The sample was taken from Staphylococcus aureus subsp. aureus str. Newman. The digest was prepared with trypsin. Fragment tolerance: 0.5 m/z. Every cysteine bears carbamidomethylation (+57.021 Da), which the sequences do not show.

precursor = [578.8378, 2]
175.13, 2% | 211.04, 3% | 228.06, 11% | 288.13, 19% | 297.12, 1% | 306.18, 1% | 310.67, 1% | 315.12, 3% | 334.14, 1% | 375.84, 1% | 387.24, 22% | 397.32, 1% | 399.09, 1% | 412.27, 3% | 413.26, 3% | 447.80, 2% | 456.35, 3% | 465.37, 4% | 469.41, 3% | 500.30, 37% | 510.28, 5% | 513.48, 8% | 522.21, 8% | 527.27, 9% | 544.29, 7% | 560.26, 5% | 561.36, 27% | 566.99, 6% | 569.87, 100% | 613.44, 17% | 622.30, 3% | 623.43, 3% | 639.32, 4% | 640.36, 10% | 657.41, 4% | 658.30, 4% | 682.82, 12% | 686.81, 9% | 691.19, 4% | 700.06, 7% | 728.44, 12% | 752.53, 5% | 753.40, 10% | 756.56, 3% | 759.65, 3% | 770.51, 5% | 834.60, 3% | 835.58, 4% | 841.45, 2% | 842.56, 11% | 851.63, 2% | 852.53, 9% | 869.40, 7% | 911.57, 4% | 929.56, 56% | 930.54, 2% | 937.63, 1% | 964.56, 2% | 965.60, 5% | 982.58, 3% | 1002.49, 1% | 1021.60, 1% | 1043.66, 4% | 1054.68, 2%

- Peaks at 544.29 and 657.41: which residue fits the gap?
  With a residue mass of 113.08, leucine or isoleucine (L/I) matches the gap of 113.12.

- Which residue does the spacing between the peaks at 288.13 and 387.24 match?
  The interval measures 99.11 and matches valine (V), residue mass 99.07.

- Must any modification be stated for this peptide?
  No, none to report.

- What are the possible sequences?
  LNSNDILVLR 99%

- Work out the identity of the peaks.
  175.13 y1, 211.04 b2-NH3, 228.06 b2, 288.13 y2, 297.12 b3-H2O, 315.12 b3, 387.24 y3, 412.27 b4-NH3, 465.37 y8^2, 500.30 y4, 527.27 b5-NH3, 544.29 b5, 569.87 precursor-H2O^2, 613.44 y5, 639.32 b6-H2O, 640.36 b6-NH3, 657.41 b6, 728.44 y6, 753.40 b7-NH3, 770.51 b7, 842.56 y7, 852.53 b8-NH3, 869.40 b8, 911.57 y8-H2O, 929.56 y8, 930.54 y8 13C, 964.56 b9-H2O, 965.60 b9-NH3, 982.58 b9, 1043.66 y9

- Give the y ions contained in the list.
  y1, y2, y3, y4, y5, y6, y7, y8 and y9.

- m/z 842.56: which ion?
  What appears at m/z 842.56 is y7, namely the last 7 residues (NDILVLR), charge 1+.

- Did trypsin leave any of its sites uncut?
  No, none.